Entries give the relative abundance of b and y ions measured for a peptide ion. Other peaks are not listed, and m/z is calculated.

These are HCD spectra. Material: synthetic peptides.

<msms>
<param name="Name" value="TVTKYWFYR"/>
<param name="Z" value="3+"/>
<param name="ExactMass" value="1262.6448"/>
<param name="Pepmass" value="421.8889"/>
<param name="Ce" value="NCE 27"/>
<mz_values>175.119 201.123 215.637 243.129 302.171 336.169 338.182 417.700 430.266 481.748 485.251 532.272 581.806 593.329 671.330 779.409 834.393 962.488 1063.536</mz_values>
<intensity_values>0.07 0.19 0.01 0.02 0.01 0.01 0.15 0.01 0.01 0.23 0.29 0.63 0.14 0.01 0.45 0.01 1.00 0.04 0.01</intensity_values>
<label>"y1" "b2" "b4²⁺" "y3²⁺" "b3" "y4²⁺" "y2" "y5²⁺" "b4" "y6²⁺" "y3" "y7²⁺" "y8²⁺" "b5" "y4" "b6" "y5" "y6" "y7"</label>
</msms>

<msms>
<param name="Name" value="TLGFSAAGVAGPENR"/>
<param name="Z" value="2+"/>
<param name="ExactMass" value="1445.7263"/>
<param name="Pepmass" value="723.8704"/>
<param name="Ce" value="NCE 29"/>
<mz_values>175.119 215.139 272.160 419.229 515.257 572.279 643.316 648.335 742.384 799.406 804.425 870.443 875.462 941.480 1028.512 1029.536 1175.580 1232.602</mz_values>
<intensity_values>0.29 0.66 0.40 0.08 0.25 0.84 0.97 0.06 0.27 1.00 0.12 0.75 0.10 0.43 0.78 0.46 0.11 0.38</intensity_values>
<label>"y1" "b2" "b3" "b4" "y4" "y5" "y6" "b7" "y7" "y8" "b9" "y9" "b10" "y10" "y11" "b12" "y12" "y13"</label>
</msms>

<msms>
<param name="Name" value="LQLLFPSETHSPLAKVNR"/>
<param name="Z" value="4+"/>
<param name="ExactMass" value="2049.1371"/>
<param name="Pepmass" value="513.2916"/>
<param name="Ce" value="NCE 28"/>
<mz_values>175.119 242.150 258.666 289.162 294.185 341.202 355.234 374.884 388.230 399.253 442.769 446.909 468.318 479.260 511.299 516.325 528.283 561.823 565.977 587.362 603.672 615.386 626.344 627.330 646.358 669.860 675.856 718.386 791.920 797.499 848.462 884.531 1021.590 1122.638</mz_values>
<intensity_values>0.01 0.43 0.01 0.01 0.01 0.01 0.11 0.03 0.03 0.03 0.03 0.01 0.02 0.67 0.04 0.02 0.50 0.06 0.03 0.02 0.07 0.01 0.04 0.01 0.01 0.14 0.01 1.00 0.33 0.06 0.05 0.03 0.01 0.01</intensity_values>
<label>"y1" "b2" "y4²⁺" "y2" "y5²⁺" "y9³⁺" "b3" "y10³⁺" "y3" "y7²⁺" "y8²⁺" "y12³⁺" "b4" "y13³⁺" "y9²⁺" "y4" "y14³⁺" "y10²⁺" "y15³⁺" "y5" "y16³⁺" "b5" "y11²⁺" "b11²⁺" "y17³⁺" "y12²⁺" "b12²⁺" "y13²⁺" "y14²⁺" "y7" "y15²⁺" "y8" "y9" "y10"</label>
</msms>

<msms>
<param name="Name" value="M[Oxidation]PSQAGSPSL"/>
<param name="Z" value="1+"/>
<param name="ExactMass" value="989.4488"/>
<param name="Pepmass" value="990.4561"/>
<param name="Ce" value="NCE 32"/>
<mz_values>219.134 245.095 316.187 332.127 403.219 460.186 531.223 588.245 659.336 675.277 746.368 843.421</mz_values>
<intensity_values>0.07 0.33 1.00 0.15 0.12 0.28 0.40 0.17 0.13 0.38 0.07 0.13</intensity_values>
<label>"y2" "b2" "y3" "b3" "y4" "b4" "b5" "b6" "y7" "b7" "y8" "y9"</label>
</msms>

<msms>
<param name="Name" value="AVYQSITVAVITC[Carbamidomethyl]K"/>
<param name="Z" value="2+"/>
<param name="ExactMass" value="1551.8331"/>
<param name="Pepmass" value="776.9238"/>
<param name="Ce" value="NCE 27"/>
<mz_values>147.113 171.113 307.143 334.176 408.191 521.275 549.267 620.344 662.351 691.381 691.871 790.449 891.497 1004.581 1091.613 1219.672 1382.735</mz_values>
<intensity_values>0.22 0.16 0.08 0.09 0.37 0.29 0.17 0.16 0.88 0.43 0.16 0.24 0.87 0.37 1.00 0.28 0.08</intensity_values>
<label>"y1" "b2" "y2" "b3" "y3" "y4" "b5" "y5" "b6" "y6" "y12²⁺" "y7" "y8" "y9" "y10" "y11" "y12"</label>
</msms>

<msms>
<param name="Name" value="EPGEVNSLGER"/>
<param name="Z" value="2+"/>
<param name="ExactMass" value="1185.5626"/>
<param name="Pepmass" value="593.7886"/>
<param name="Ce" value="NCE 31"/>
<mz_values>175.119 227.103 284.124 304.162 361.183 474.267 480.741 529.267 561.299 675.342 774.410 903.453 960.474</mz_values>
<intensity_values>0.15 0.03 0.03 0.03 0.34 0.18 0.03 0.21 0.41 1.00 0.62 0.06 0.21</intensity_values>
<label>"y1" "b2" "b3" "y2" "y3" "y4" "y9²⁺" "y10²⁺" "y5" "y6" "y7" "y8" "y9"</label>
</msms>

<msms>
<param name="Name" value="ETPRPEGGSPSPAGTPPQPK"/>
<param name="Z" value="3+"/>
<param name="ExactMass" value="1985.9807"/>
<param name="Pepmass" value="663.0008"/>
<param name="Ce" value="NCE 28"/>
<mz_values>147.113 231.098 235.142 244.166 283.668 446.748 469.277 484.251 490.264 504.741 538.790 548.257 566.330 596.783 632.302 667.377 710.347 711.336 724.399 795.436 824.390 878.952 892.489 911.422 979.521 1076.573 1095.506 1421.666</mz_values>
<intensity_values>0.01 0.04 0.02 0.09 0.04 1.00 0.02 0.01 0.02 0.04 0.14 0.11 0.54 0.01 0.04 0.08 0.01 0.02 0.32 0.19 0.02 0.12 0.51 0.40 0.07 0.02 0.48 0.01</intensity_values>
<label>"y1" "b2" "y4²⁺" "y2" "y5²⁺" "y9²⁺" "y4" "b4" "y10²⁺" "b10²⁺" "y11²⁺" "b11²⁺" "y5" "b12²⁺" "b13²⁺" "y6" "b6" "b15²⁺" "y7" "y8" "b8" "y18²⁺" "y9" "b9" "y10" "y11" "b11" "b15"</label>
</msms>